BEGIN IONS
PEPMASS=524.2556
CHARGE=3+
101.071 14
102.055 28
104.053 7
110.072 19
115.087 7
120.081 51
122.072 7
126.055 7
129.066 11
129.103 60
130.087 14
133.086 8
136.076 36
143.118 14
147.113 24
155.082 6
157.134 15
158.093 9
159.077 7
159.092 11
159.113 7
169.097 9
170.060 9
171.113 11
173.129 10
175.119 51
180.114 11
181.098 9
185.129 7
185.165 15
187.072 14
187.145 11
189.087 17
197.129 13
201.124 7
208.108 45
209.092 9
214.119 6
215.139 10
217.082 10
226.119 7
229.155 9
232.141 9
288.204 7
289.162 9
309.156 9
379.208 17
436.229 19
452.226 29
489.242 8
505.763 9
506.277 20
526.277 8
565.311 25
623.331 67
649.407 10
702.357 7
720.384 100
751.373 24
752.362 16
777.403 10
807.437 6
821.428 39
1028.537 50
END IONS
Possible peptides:
1. SEKFQEAGELYNR	99%
PTMs: none
Molecular formula: C68H103N19O24
Backbone bonds with an ion: 6 of 12
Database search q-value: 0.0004
Protein's organism: Homo sapiens
Order taken from the database: S1-E2, K3-A7, G8-E9
Peaks accounted for:
- imm(Q), 101.071
- imm(E), 102.055
- imm(F), 120.081
- imm(Y), 136.076
- y(1)-NH3, 158.093
- y(1), 175.119
- a(2), 189.087
- b(2), 217.082
- y(2), 289.162
- y(3), 452.226
- y(4), 565.311
- y(6), 751.373

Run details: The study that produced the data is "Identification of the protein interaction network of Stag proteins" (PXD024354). Species of origin: Homo sapiens. Chromatin fractionation, SA1 or IgG immunoprecipitation, short SDS-PAGE run, in-gel TCEP reduction, chloroacetamide alkylation, trypsin digestion; nanoLC C18 60 min gradient on Q Exactive Plus, DDA top10 HCD, MaxQuant LFQ and MSstats. The peptides result from digestion with trypsin. Peaks come from MaxQuant's processed lists, in which most multiply charged fragments are given as 1+.